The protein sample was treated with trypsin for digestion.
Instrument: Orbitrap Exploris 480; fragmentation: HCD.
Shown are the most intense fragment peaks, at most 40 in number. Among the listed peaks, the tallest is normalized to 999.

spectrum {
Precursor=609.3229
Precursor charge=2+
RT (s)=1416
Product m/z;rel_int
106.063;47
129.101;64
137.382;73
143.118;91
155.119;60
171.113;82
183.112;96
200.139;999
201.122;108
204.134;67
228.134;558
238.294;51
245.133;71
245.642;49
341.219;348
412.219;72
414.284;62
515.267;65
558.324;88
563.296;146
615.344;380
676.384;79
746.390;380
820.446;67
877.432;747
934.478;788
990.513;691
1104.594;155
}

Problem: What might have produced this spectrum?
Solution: NIIMMGPTGVGK (0.99)

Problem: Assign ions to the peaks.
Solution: 129.101 -> y1-H2O; 200.139 -> a2; 204.134 -> y2; 228.134 -> b2; 245.133 -> internal-IM; 341.219 -> b3; 412.219 -> internal-PTGVG; 558.324 -> y6; 615.344 -> y7; 746.390 -> y8; 877.432 -> y9; 990.513 -> y10

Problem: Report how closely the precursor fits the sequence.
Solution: That is an error of +0.4 ppm, since the calculated m/z is 609.3227.